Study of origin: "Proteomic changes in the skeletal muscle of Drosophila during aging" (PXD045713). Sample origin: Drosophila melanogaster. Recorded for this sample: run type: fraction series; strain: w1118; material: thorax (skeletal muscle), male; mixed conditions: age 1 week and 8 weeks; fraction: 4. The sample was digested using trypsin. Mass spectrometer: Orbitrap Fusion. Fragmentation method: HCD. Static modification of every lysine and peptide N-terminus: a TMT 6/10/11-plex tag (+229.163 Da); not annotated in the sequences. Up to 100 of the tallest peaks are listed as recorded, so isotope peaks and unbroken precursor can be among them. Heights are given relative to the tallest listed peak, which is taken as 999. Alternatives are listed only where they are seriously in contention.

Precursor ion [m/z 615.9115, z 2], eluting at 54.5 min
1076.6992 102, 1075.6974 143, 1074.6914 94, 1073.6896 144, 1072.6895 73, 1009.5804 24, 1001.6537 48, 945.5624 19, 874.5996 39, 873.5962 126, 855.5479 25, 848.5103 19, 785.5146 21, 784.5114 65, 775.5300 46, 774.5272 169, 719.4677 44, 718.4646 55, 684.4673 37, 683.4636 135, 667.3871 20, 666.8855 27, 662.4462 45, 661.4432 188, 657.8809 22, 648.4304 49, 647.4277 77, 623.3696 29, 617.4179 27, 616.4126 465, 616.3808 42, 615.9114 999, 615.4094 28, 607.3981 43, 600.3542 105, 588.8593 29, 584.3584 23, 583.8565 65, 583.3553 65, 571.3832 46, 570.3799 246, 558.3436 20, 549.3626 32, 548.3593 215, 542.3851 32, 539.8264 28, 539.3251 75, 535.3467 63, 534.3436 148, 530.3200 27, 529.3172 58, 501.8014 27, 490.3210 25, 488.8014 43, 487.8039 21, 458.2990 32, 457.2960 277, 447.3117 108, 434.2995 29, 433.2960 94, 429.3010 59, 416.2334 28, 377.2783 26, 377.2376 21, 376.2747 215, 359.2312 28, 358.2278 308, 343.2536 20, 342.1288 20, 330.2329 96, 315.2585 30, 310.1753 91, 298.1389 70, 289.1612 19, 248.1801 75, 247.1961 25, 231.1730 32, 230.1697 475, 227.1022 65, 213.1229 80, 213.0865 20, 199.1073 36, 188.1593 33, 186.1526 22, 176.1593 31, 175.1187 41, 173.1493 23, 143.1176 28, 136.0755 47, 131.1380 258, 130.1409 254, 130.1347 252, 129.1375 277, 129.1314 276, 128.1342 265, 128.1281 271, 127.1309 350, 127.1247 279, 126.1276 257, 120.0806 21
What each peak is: reporter 126.1276, reporter 127.1247, reporter 127.1309, reporter 128.1281, reporter 128.1342, reporter 129.1314, reporter 129.1375, reporter 130.1347, reporter 130.1409, reporter 131.1380, intact tag 230.1697, intact tag M+1 231.1730, a1 330.2329, b1 358.2278, b1 M+1 359.2312, y1 376.2747, y1 M+1 377.2783, a2 429.3010, y2 447.3117, b2 457.2960, b2 M+1 458.2990, a3 542.3851, y3 548.3593, y3 M+1 549.3626, b3 570.3799, b3 M+1 571.3832, p-NH3 2+ 607.3981, p 2+ 615.9114, p 2+ M+1 616.4126, y4 661.4432, y4 M+1 662.4462, b4 683.4636, b4 M+1 684.4673, y5 774.5272, y5 M+1 775.5300, b5 784.5114, b5 M+1 785.5146, b6 855.5479, y6 873.5962, y6 M+1 874.5996
Leading candidate: QVIITAK, almost certain
Modifications: only the fixed ones
Elemental formula: C51[13C]8H105N11[15N]2O14
Mass error: -2.3 ppm
Share of listed intensity explained: 72%
Bonds covered: 6 of 6
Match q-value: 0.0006
Measured neutral mass: 1229.808 Da
Order not shown by the fragments: none